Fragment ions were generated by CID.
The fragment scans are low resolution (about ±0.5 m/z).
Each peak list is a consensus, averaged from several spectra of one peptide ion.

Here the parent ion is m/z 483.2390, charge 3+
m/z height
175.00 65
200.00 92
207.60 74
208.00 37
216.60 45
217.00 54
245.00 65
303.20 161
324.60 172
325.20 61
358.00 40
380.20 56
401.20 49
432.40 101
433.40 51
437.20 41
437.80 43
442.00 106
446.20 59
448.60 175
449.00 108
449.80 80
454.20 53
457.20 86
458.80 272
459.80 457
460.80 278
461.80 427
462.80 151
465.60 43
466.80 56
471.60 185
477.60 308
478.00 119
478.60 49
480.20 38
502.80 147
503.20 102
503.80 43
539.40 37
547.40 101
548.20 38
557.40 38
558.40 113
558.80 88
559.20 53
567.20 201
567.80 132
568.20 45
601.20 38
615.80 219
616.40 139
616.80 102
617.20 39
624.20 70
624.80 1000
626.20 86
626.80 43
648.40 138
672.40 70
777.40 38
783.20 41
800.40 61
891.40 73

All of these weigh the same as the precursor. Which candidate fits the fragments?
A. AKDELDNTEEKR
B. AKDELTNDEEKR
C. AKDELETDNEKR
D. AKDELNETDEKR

Answer: D, AKDELNETDEKR. Series b and y, matched ions: 12 for A, 11 for B, 11 for C and 16 for D.

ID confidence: very high
Fragment assignments:
  624.80 y10++
  459.80 y11+++
  477.60 parent-H2O+++
  567.20 y9++
  303.20 y2
  502.80 y8++
  648.40 y5
  558.40 y9-H2O++
  547.40 y4
  432.40 y3
  891.40 y7
  800.40 b7
  777.40 y6
  557.40 b5
  539.40 b5-H2O